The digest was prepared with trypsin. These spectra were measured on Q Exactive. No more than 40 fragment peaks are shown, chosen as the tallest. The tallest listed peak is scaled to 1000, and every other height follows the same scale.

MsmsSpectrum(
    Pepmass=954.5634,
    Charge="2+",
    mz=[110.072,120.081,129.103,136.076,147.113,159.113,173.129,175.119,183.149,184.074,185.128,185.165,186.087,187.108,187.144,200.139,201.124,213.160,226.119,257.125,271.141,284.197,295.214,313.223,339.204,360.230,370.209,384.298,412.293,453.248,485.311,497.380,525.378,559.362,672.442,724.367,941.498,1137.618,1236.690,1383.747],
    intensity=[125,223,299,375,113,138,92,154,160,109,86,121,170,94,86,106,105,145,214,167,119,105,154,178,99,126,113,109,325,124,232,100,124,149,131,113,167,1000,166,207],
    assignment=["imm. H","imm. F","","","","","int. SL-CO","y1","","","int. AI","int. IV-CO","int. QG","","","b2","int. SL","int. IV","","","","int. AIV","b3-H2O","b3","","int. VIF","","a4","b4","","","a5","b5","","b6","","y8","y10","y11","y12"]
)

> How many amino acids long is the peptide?
It has 17 residues.

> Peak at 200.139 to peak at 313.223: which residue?
The match is leucine or isoleucine (L/I): gap 113.084, residue mass 113.084.

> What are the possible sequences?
{"KAIVIFVPVPSLQGFHR": 0.99}

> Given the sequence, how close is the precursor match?
Against the calculated m/z of 954.5645, the error is -1.2 ppm.

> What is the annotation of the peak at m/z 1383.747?
m/z 1383.747 is labelled y12, which refers to the last 12 residues (FVPVPSLQGFHR), charge 1+.

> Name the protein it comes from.
Small ribosomal subunit protein eS7 (crp-15, O43105), residues 62 to 78.

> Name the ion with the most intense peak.
Peak m/z 1137.618 -> y10: the last 10 residues (PVPSLQGFHR), charge 1+.